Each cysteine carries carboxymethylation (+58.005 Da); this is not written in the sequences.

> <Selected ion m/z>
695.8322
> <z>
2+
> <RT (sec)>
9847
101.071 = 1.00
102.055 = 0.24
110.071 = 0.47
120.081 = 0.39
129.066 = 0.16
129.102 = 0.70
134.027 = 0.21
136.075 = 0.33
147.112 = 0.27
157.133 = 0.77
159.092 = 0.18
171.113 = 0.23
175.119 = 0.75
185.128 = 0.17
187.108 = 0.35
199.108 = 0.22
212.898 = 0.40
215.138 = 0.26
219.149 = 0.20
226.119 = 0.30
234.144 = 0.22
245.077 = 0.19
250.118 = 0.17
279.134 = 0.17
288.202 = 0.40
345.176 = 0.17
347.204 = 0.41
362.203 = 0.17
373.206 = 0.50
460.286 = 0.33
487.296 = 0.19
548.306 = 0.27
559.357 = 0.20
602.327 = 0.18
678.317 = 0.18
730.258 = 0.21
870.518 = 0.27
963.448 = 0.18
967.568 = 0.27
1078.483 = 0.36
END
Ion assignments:
175.119,y(1) +R
347.204,y(3) +TA
460.286,y(4) +I
559.357,y(5) +V
963.448,y(8) +DCQ
1078.483,y(9) +D
185.128,b(2) +AI
157.133,a(2)
101.071,immonium Q
ID: AIQDDCQVITAR
Confidence in the match: high
Alternatives: none
Modifications: only the fixed ones; Elemental formula: C56H95N17O22S; Intensity explained: 33%; Bonds covered: 7 of 11; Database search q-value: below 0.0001; Stretches of unproven order: A1-I2, D5-Q7, T10-A11

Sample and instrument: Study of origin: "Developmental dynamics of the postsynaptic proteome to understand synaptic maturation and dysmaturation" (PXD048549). Species listed for the study: Callithrix jacchus and Mus musculus. Conditions of this sample: health: normal; time: adult; extract: postsynaptic density fraction. The peptides result from digestion with trypsin. Tandem mass spectra were obtained on Q Exactive HF-X by means of HCD fragmentation.